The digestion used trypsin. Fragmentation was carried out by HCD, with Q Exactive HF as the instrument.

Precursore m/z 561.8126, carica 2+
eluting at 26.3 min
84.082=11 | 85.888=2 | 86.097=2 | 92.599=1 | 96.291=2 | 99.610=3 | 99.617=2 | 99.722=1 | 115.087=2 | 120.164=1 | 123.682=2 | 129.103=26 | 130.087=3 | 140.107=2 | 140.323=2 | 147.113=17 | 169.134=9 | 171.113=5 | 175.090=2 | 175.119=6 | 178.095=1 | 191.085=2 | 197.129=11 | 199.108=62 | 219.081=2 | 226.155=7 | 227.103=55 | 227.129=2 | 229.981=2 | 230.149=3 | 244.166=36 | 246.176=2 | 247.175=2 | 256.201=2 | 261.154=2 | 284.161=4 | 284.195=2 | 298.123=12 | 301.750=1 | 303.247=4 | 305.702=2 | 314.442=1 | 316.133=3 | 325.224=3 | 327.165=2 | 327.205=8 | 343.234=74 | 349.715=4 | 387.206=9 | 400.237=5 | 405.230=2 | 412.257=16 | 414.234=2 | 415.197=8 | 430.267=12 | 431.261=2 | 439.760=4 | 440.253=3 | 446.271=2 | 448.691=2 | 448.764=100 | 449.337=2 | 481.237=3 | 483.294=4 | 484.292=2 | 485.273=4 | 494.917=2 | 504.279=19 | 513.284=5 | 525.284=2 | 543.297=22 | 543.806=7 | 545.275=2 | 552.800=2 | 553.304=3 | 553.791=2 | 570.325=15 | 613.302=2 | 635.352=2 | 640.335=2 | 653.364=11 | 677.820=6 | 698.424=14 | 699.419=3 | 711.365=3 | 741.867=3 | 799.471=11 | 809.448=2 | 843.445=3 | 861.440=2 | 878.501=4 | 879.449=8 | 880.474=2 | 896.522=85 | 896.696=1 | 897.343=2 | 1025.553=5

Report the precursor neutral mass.
1121.611 Da, which is the difference m/z − 1.00728 multiplied by 2.

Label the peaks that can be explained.
448.76 y9++ | 896.52 y9 | 199.11 a2 | 227.10 b2 | 244.17 y2 | 129.10 y1-H2O | 504.28 y10-H2O++ | 147.11 y1 | 412.26 y4 | 570.33 y6 | 698.42 y7 | 84.08 immonium K-NH3 | 799.47 y8 | 879.45 b9 | 327.21 int. PTK | 226.16 y2-H2O | 400.24 y8++ | 1025.55 y10 | 513.28 y10++ | 483.29 y5 | 439.76 y9-H2O++ | 878.50 y9-H2O | 485.27 int. PTKSA | 349.72 y7++ | 440.25 y9-NH3++ | 553.30 b5 | 130.09 y1-NH3 | 711.37 b7 | 230.15 int. TK | 552.80 precursor-H2O++ | 640.34 b6 | 327.17 int. SAPA | 414.23 int. PTKS | 861.44 b9-H2O

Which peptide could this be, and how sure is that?
PEPTKSAPAPK
Reliability: firm
Other contenders: n/a

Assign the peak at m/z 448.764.
m/z 448.764, ion y9++, the last 9 residues (PTKSAPAPK), charge 2+.

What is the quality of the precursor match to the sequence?
By calculation the m/z is 561.8113, which means an error of +2.3 ppm.

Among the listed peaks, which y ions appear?
y1, y2, y4, y5, y6, y7, y8, y9 and y10.